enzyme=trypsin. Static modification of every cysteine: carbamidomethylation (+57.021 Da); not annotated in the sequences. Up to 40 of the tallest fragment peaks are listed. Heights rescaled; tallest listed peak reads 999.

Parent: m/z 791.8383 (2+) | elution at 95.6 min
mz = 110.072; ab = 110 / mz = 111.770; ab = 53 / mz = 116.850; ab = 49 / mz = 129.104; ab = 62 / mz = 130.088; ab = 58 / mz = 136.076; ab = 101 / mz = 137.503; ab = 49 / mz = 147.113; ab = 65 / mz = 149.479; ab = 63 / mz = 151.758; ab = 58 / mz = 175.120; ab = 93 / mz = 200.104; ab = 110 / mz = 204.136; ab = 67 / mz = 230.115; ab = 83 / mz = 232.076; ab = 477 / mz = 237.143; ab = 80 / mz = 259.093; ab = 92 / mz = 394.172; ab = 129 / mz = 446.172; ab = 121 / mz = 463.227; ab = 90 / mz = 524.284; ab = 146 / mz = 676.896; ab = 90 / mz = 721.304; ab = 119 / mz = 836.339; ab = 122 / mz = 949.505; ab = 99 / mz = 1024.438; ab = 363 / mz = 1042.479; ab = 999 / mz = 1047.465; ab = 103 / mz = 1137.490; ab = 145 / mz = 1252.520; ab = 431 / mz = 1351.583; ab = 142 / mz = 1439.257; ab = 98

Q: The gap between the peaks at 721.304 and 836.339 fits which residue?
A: Here the gap is 115.035, a match for aspartate (D) with its residue mass of 115.027.

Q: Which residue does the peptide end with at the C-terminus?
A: Arginine (R).

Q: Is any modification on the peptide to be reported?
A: Nope.

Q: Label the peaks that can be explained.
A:
m/z 175.12: y1 +R
m/z 721.30: y5
m/z 836.34: y6 +D
m/z 1137.49: y9 +LTS
m/z 1252.52: y10 +D
m/z 1351.58: y11 +V
m/z 232.08: b2 +AC
m/z 446.17: b4 +VD
m/z 110.07: imm(H)
m/z 136.08: imm(Y)

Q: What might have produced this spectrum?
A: ACVDLTSDYMHDR
Chance of being right: 99%

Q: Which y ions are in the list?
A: y1, y5, y6, y9, y10 and y11.

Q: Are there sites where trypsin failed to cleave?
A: There are none.

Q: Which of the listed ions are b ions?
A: b2 and b4.